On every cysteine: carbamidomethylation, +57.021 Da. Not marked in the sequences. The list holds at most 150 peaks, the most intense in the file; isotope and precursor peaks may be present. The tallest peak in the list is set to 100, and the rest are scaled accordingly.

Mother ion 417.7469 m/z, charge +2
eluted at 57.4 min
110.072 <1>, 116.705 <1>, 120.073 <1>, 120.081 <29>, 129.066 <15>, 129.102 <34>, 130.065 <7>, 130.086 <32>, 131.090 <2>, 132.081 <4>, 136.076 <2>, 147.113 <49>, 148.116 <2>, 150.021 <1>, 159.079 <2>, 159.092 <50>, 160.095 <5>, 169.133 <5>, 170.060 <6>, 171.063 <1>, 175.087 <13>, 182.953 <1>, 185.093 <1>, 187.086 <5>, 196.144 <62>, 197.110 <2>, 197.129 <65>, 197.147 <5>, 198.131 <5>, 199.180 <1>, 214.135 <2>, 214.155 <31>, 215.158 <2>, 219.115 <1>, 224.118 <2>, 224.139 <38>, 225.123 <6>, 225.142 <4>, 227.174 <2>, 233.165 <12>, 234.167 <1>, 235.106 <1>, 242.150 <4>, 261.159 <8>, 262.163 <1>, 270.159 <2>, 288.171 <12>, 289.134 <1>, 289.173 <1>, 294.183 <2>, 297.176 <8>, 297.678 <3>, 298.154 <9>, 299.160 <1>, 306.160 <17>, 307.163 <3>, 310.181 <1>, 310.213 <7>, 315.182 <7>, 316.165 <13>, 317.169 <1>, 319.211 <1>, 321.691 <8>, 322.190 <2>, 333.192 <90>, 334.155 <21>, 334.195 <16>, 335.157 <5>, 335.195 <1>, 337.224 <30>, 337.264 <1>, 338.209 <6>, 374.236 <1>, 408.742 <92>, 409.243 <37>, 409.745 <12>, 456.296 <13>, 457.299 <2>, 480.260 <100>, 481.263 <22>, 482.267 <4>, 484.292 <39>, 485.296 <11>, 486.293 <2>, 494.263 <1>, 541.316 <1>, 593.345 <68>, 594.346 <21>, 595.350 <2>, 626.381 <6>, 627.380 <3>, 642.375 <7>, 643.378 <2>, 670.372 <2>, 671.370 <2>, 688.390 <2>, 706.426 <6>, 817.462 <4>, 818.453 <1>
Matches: {"QIIFWK": "99%"}
Modifications: none | Formula: C43H63N9O8 | Monoisotopic mass: 833.4800 Da | Error: -0.9 ppm | Explained intensity: 75% | Backbone bonds with an ion: 5 of 5 | Organism: Homo sapiens | Observed mass: 833.479 Da | Stretches of unproven order: none
Labelled peaks: 147.113 y1 | 333.192 y2 | 480.260 y3 | 593.345 y4 | 297.176 y4++ | 706.426 y5 | 242.150 b2 | 129.102 y1-H2O | 130.086 y1-NH3 | 315.182 y2-H2O | 316.165 y2-NH3 | 224.139 b2-H2O | 225.123 b2-NH3 | 337.224 b3-H2O | 338.209 b3-NH3 | 484.292 b4-H2O | 670.372 b5-H2O | 214.155 a2 | 408.742 prec-H2O++ | 199.180 int. II-CO | 227.174 int. II | 233.165 int. IF-CO | 261.159 int. IF | 306.160 int. FW-CO | 334.155 int. FW | 120.081 immonium F | 159.092 immonium W | 131.090 y1-NH3 M+1 | 148.116 y1 M+1 | 160.095 immonium W M+1 | 215.158 a2 M+1 | 225.142 b2-H2O M+1 | 234.167 int. IF-CO M+1 | 262.163 int. IF M+1 | 297.678 y4++ M+1 | 307.163 int. FW-CO M+1 | 317.169 y2-NH3 M+1 | 334.195 y2 M+1 | 335.157 int. FW M+1 | 335.195 y2 M+2 | 409.243 prec-H2O++ M+1 | 409.745 prec-H2O++ M+2 | 481.263 y3 M+1 | 482.267 y3 M+2 | 485.296 b4-H2O M+1 | 594.346 y4 M+1 | 595.350 y4 M+2

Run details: The sample material stems from Homo sapiens. The proteins underwent trypsin digestion. Precursors were fragmented using HCD.